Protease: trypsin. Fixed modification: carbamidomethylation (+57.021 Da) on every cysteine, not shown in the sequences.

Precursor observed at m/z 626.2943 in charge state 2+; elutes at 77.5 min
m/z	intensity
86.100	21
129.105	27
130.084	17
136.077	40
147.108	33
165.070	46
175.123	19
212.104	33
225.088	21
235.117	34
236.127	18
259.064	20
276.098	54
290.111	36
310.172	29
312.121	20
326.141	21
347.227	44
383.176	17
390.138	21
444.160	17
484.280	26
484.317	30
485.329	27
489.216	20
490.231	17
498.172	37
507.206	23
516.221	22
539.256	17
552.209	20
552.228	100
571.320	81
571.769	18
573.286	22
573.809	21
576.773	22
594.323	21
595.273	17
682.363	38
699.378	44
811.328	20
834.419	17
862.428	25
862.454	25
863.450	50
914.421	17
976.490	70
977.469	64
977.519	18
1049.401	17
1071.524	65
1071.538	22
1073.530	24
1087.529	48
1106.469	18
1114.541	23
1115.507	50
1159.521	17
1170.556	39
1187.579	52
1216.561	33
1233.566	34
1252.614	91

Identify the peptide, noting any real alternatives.
M[Oxidation]QNYQSHSIK, 90%

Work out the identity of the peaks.
130.08 -> y1-NH3 | 136.08 -> Y immonium | 212.10 -> b2-CH4SO | 276.10 -> b2 | 347.23 -> y3 | 390.14 -> b3 | 484.28 -> y4 | 516.22 -> int. YQSH | 571.32 -> y5 | 682.36 -> y6-NH3 | 699.38 -> y6 | 862.45 -> y7 | 976.49 -> y8 | 1087.53 -> y9-NH3

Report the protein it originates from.
DNA gyrase subunit B (gyrB, P55992, Helicobacter pylori), residues 1 to 10.

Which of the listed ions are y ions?
y3, y4, y5, y6, y7 and y8.